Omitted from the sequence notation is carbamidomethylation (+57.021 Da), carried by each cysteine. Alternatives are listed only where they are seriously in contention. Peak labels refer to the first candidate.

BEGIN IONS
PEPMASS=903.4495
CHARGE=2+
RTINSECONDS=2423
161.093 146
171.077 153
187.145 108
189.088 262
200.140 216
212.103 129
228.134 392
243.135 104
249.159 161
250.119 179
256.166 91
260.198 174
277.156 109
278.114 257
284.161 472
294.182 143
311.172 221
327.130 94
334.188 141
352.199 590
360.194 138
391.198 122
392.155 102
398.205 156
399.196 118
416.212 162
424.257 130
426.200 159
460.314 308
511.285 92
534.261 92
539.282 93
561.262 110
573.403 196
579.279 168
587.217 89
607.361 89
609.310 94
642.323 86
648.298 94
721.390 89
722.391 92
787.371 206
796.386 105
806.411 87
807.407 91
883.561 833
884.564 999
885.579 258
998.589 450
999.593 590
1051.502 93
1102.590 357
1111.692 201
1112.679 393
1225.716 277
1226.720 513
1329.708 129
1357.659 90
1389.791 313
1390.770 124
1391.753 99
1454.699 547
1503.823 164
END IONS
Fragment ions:
* 294.182 = y(2)
* 642.323 = y(5)
* 1357.659 = y(11)
* 1454.699 = y(12)
* 796.386 = y(13)^2+
* 352.199 = b(3)
* 1051.502 = b(9)
* 277.156 = y(2)-NH3
* 787.371 = y(13)-H2O^2+
* 334.188 = b(3)-H2O
* 187.145 = a(2)
Possible identities:
- TLHPNDMEILSNFFK	probable
Modified residues: none | Formula: C82H124N20O24S | Error: +1.5 ppm | Backbone bonds with an ion: 6 of 14 | Neutral mass: 1804.884 Da | Residues the ladder does not order: T1-L2, N5-I9, S11-F13, F14-K15
Probably mixed in: STLNYNIDPNVISLLK [z=2] - b(2) 189.088, y(2) 260.198, b(4) 416.212, y(4) 460.314, y(5) 573.403, b(5) 579.279, b(7) 806.411, y(8) 883.561, y(9) 998.589, y(11) 1225.716

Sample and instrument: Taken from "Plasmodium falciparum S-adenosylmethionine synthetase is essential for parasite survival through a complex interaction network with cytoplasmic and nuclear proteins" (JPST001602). Sample conditions: organism: Plasmodium falciparum; strain: NF54; extract: streptavidin pull-down of biotinylated proteins; method: nanoLC-MS/MS Orbitrap Exploris 480 DDA positive mode. The enzyme used for digestion was trypsin. The peptide ions were fragmented by HCD.